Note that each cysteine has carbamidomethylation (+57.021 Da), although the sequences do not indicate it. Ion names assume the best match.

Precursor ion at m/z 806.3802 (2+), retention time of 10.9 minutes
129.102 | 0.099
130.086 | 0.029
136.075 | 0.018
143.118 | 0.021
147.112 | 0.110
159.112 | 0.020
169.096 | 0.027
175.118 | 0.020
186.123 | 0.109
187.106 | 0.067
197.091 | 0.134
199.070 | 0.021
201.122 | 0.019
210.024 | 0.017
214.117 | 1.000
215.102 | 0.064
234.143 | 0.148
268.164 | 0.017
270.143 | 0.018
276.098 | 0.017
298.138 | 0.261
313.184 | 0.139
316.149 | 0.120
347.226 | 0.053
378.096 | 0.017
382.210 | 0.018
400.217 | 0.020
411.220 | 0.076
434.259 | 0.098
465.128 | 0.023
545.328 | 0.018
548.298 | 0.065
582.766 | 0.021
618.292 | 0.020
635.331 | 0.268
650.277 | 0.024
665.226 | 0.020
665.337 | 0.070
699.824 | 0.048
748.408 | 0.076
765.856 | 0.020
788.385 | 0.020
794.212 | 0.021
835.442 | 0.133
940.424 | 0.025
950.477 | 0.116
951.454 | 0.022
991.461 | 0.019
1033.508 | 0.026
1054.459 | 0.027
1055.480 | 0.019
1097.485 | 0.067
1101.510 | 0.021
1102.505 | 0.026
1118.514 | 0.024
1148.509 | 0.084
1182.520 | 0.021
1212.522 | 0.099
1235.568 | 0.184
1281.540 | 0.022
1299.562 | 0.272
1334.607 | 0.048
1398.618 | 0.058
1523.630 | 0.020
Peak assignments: 147.112 is y1, 234.143 is y2, 347.226 is y3, 434.259 is y4, 548.298 is y5, 635.331 is y6, 748.408 is y7, 835.442 is y8, 950.477 is y9, 1212.522 is y11, 1299.562 is y12, 650.277 is y12^2, 1398.618 is y13, 699.824 is y13^2, 214.117 is b2, 313.184 is b3, 400.217 is b4, 129.102 is y1-H2O, 130.086 is y1-NH3, 1033.508 is y10-CH4SO, 1235.568 is y12-CH4SO, 1281.540 is y12-H2O, 197.091 is b2-NH3, 382.210 is b4-H2O, 186.123 is a2, 159.112 is internal VS-CO, 169.096 is internal VS-H2O, 187.106 is internal VS, 201.122 is internal SI, 298.138 is internal DSI-H2O, 316.149 is internal DSI, 378.096 is internal DM[Oxidation]D, 465.128 is internal SDM[Oxidation]D
Call: VNVSDM[Oxidation]DSISNSLSK - 99%
PTMs: oxidation on M6
Formula: C64H110N18O28S
Precursor error: +0.1 ppm
Explained intensity: 81%
Cleavages seen: 12 of 14
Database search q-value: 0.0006
From protein: Alpha-protein kinase vwkA (vwkA, Q6B9X6)
Organism: Dictyostelium discoideum
Observed mass: 1610.746 Da

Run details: Organisms in this study: Dictyostelium discoideum and Salmonella enterica subsp. enterica serovar Typhimurium str. 14028S. Sample details: fraction: gel slice 2. The protein sample was treated with trypsin for digestion. Acquisition: HCD on Q Exactive.